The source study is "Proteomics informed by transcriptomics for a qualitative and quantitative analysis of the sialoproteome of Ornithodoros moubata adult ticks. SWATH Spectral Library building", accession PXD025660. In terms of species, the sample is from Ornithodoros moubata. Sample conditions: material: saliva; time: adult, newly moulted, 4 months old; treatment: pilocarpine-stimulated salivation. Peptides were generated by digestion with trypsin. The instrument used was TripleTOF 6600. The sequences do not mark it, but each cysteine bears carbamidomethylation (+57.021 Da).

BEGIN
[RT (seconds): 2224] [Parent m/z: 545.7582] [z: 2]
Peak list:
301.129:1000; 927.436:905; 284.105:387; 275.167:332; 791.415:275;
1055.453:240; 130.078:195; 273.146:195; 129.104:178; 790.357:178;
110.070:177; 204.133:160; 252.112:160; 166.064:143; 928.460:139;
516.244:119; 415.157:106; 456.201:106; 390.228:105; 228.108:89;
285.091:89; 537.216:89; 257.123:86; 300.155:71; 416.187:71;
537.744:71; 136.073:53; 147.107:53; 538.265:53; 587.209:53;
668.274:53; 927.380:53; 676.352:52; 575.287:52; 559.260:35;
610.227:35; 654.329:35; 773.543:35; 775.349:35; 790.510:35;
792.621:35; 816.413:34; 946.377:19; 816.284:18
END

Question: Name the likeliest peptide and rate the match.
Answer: YHNTWNAGK (99%)

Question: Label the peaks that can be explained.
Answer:
110.070  H immonium
129.104  y1-H2O
136.073  Y immonium
147.107  y1
204.133  y2
252.112  int(HN)
275.167  y3
301.129  b2
415.157  b3
575.287  y5
676.352  y6
790.357  y7
927.380  b8-NH3
927.436  y8

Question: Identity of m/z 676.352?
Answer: The peak at m/z 676.352 is y6: the last 6 residues (TWNAGK), charge 1+.

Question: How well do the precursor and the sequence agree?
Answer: The deviation from the calculated m/z of 545.7569 is +2.4 ppm.

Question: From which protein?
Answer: Vitellogenin-1 (A0A1Z5LIL2), residues 51 to 59.